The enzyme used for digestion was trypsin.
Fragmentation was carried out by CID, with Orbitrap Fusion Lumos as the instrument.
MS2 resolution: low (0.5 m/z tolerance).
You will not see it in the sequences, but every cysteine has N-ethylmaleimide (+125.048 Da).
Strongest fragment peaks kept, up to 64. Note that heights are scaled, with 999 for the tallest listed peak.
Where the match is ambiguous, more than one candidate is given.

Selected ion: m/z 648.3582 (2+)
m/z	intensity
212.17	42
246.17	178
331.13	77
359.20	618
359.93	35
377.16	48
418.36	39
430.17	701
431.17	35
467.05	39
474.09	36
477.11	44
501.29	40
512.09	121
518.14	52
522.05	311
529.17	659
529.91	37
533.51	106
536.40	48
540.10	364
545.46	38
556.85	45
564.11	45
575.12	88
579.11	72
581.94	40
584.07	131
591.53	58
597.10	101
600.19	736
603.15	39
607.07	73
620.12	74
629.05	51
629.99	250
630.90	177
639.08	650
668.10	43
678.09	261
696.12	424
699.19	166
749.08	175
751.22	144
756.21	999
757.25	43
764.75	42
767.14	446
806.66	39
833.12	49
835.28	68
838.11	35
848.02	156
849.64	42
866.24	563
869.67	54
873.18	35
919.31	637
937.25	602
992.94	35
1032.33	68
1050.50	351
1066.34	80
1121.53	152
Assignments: 246.17 -> y2 +AR, 359.20 -> y3 +L, 430.17 -> y4 +A, 529.17 -> y5 +V, 600.19 -> y6 +A, 699.19 -> y7 +V, 756.21 -> y8 +G, 919.31 -> y9 +Y, 1066.34 -> y10 +F, 533.51 -> y10++, 584.07 -> y11++ +T, 377.16 -> b4, 540.10 -> b5 +Y, 597.10 -> b6 +G, 696.12 -> b7 +V, 767.14 -> b8 +A, 866.24 -> b9 +V, 937.25 -> b10 +A, 1050.50 -> b11 +L, 1121.53 -> b12 +A, 575.12 -> y11-H2O++, 522.05 -> b5-H2O, 579.11 -> b6-H2O, 678.09 -> b7-H2O, 749.08 -> b8-H2O, 1032.33 -> b11-H2O, 512.09 -> a5 or y5-NH3, 639.08 -> precursor-H2O++, 431.17 -> y4 isotope, 757.25 -> y8 isotope
Putative IDs:
  GATFYGVAVALAR, probability 99%
Theoretical neutral mass: 1294.7034 Da; Backbone bonds with an ion: 11 of 12; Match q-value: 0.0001; Neutral mass: 1294.702 Da; Stretches of unproven order: G1-A2